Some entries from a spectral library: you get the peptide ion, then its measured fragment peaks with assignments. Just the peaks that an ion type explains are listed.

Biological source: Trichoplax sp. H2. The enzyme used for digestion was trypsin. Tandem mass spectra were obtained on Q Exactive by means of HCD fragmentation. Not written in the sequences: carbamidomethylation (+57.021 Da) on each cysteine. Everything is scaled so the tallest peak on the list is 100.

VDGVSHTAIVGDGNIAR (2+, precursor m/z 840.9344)
175.118	44	y(1)
239.112	23	internal HT
272.124	31	b(3)
530.302	88	y(5)
612.325	38	y(12)²⁺
678.318	37	b(7)-H2O
696.329	30	b(7)
702.350	40	y(7)
733.881	76	y(15)²⁺
831.932	100	p-H2O²⁺
880.449	28	b(9)
914.508	36	y(9)
1086.582	43	y(11)
ID confidence: 99%